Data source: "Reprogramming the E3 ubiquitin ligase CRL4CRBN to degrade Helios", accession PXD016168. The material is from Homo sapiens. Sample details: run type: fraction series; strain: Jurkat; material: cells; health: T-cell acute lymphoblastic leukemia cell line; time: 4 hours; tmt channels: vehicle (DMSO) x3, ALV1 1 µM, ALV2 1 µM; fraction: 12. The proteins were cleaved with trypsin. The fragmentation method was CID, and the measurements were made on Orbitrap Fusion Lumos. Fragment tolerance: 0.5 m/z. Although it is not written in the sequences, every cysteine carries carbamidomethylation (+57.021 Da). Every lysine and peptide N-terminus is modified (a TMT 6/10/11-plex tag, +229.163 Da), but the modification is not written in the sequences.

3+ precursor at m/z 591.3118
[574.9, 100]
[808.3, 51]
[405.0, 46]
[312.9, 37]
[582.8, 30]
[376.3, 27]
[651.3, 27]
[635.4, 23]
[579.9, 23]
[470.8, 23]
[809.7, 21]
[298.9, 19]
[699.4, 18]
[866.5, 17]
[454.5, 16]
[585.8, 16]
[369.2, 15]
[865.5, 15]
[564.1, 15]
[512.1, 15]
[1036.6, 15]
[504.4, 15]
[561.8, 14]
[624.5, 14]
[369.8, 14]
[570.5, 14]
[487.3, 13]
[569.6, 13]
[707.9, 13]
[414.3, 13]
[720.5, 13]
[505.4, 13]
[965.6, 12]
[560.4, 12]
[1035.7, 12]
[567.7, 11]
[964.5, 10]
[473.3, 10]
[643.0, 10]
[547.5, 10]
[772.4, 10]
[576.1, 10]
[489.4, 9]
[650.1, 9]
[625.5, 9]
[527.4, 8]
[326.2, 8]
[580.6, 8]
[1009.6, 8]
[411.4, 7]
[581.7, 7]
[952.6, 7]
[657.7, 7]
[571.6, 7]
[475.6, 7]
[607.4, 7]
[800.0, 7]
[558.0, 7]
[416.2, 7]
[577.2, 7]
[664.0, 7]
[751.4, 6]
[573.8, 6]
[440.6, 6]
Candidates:
* GEAHLAVN[+0.9840]DFELAR (0.80)
Observed mass: 1770.914 Da
Peak identities:
ion	m/z
y10^2	574.9
b6	808.3
b6^2	405.0
b4^2	312.9
y5	635.4
b7^2	454.5
y7	865.5
b8^2	512.1
b4	624.5
b3	487.3
b9^2	569.6
y9	1035.7
y8	964.5
b10^2	643.0
b2	416.2